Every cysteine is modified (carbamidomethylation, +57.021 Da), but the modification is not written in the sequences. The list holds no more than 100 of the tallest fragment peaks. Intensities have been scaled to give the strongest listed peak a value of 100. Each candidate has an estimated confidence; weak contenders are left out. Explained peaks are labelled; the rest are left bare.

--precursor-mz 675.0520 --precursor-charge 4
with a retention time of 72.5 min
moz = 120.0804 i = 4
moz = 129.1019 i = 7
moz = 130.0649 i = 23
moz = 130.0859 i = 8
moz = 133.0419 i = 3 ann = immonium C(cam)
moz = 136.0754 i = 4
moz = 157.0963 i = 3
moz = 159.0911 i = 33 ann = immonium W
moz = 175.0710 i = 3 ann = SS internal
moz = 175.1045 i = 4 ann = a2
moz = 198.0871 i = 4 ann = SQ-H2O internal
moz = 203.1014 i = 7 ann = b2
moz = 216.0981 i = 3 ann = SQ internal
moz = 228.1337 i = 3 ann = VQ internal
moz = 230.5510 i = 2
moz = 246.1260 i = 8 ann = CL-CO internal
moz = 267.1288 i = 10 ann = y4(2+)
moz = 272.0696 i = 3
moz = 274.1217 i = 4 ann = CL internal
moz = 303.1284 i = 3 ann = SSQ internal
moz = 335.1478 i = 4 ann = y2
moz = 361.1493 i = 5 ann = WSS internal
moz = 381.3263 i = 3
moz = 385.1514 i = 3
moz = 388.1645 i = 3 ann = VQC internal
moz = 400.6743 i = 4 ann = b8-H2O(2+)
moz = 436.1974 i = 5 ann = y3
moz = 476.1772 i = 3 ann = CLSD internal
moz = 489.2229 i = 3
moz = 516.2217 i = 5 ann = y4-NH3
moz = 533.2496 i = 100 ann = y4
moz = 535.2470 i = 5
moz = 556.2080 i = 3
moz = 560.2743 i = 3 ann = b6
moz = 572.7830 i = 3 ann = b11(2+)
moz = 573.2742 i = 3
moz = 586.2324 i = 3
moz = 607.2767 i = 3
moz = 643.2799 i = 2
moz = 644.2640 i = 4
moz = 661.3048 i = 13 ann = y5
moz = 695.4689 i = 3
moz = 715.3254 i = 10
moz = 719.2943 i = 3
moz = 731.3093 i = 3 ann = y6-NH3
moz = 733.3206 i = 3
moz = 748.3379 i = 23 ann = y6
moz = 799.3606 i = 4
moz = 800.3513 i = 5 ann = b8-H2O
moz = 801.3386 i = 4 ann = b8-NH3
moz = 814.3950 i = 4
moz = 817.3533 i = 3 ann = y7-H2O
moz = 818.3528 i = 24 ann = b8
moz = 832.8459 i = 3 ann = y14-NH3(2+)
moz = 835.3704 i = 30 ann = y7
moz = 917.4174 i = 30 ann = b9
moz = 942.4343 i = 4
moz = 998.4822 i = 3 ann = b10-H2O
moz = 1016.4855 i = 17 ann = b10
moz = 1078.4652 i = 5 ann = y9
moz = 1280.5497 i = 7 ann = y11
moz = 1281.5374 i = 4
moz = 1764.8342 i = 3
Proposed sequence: TTGGKDEEVVQCLSDGWSSQPTCR
Estimated confidence: 99%
Chemical formula: C109H173N33O43S2
Error: -0.6 ppm
Bond coverage: 14 of 23
Precursor neutral mass: 2696.179 Da
Residues the ladder does not order: G3-D6, C12-L13, S14-D15, G16-W17, C23-R24

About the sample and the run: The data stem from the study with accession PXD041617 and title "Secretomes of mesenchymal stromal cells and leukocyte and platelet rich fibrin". The specimen is from Homo sapiens. Sample details: material: L-PRF conditioned medium; extract: conditioned medium, 3 kDa ultrafiltration. The sample was digested using trypsin. Acquisition: HCD on LTQ Orbitrap Elite.